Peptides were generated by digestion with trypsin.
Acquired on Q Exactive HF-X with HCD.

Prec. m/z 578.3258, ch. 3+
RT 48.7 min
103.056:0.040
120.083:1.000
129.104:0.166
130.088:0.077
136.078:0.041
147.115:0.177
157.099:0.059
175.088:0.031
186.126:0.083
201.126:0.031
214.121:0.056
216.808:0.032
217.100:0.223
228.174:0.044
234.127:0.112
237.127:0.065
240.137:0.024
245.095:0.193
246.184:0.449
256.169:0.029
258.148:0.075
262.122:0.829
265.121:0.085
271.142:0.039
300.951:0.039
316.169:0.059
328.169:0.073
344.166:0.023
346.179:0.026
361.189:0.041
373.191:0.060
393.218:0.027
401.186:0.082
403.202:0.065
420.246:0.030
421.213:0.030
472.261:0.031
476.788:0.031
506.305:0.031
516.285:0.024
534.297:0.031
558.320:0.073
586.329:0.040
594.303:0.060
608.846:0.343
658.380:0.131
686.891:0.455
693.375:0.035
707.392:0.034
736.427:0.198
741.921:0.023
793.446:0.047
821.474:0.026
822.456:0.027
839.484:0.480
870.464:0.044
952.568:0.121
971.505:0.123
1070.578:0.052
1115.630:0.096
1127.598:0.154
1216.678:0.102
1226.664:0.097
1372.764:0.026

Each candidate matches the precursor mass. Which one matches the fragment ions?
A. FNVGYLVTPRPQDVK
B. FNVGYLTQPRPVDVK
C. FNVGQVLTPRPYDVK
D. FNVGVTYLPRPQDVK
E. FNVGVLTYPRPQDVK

The answer is D, FNVGVTYLPRPQDVK. Matched b and y ions: 12 for A, 9 for B, 9 for C, 18 for D and 14 for E.

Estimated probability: 99%
Annotated peaks:
y1 147.115
y2 246.184
y5 586.329
y7 839.484
y7^2 420.246
y8 952.568
y8^2 476.788
y9 1115.630
y9^2 558.320
y10 1216.678
y10^2 608.846
y11^2 658.380
y12^2 686.891
y13^2 736.427
y14^2 793.446
b2 262.122
b3 361.189
b12 1372.764
y1-H2O 129.104
y1-NH3 130.088
y2-H2O 228.174
y7-H2O 821.474
y7-NH3 822.456
b2-NH3 245.095
b3-NH3 344.166
b4-NH3 401.186
a2 234.127
int. VG 157.099
int. NV-CO 186.126
int. VT 201.126
int. NV 214.121
int. TY-CO 237.127
int. GVT-H2O 240.137
int. VGV 256.169
int. GVT 258.148
int. TY 265.121
int. NVG 271.142
int. GVTY 421.213
int. PRPQD 594.303
int. PRPQDV 693.375
Imm-F 120.083
Imm-Y 136.078